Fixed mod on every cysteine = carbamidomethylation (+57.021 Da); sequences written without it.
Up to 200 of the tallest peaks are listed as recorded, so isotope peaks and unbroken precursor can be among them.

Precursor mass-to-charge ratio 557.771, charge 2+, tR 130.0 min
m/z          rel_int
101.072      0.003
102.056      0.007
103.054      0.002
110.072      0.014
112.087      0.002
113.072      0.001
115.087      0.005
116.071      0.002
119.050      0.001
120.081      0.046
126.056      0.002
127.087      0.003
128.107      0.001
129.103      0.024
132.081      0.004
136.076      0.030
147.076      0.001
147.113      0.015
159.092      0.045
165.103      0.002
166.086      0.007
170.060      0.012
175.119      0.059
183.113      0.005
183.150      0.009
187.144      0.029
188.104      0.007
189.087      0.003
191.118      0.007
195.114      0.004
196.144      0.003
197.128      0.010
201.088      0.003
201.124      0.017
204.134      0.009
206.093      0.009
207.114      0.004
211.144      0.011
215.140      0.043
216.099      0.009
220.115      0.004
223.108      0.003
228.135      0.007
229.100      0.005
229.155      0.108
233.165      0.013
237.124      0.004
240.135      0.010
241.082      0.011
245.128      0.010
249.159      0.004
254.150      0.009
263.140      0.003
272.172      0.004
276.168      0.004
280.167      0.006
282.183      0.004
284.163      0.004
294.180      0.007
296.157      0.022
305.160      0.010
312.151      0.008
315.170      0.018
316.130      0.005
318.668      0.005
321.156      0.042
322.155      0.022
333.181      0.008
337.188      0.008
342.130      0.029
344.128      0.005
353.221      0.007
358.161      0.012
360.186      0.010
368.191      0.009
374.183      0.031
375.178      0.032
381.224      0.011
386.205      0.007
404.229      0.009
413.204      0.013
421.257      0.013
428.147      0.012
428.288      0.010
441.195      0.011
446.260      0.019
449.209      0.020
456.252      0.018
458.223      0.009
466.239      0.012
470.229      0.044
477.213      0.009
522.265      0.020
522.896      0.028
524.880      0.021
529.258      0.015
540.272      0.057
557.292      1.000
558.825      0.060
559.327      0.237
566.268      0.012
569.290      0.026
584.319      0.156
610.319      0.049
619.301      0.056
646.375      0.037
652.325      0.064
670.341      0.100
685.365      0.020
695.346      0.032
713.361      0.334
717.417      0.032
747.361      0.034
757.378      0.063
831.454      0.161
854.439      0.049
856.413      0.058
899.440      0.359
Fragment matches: imm. E (102.056), imm. R-NH3 (112.087), imm. F (120.081), imm. Y (136.076), imm. W (159.092), y1 (175.119), a2 (188.104), b2 (216.099), y2-NH3 (305.160), a3 (374.183), y3-NH3 (404.229), y3 (421.257), y4 (584.319), y5-H2O (695.346), y5 (713.361), y6 (899.440)
Match: NTWEYVFR, 0.98
Mods: none
Elemental formula: C53H71N13O14
Calculated mass: 1113.5243 Da
Explained intensity: 27%
Bond coverage: 5 of 7
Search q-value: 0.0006
From protein: Glycosylphosphatidylinositol anchor attachment 1 protein, putative (BN1205_010610, V4Z774)
Protein positions: 427-434

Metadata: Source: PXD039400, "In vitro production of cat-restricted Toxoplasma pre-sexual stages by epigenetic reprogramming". Organisms in this study: Homo sapiens and Toxoplasma gondii RH. Experimental condition: strain: RH AP2XII-1 mAID / AP2XI-2 mAID; material: infected human foreskin fibroblast cells; genotype: AP2XII-1 and AP2XI-2 conditional double knockdown (auxin-inducible degron); treatment: indole-3-acetic acid (AP2 depletion); time: 48 h; medium: DMEM with 10% fetal bovine serum. Digestion: trypsin. Instrument: Q Exactive HF.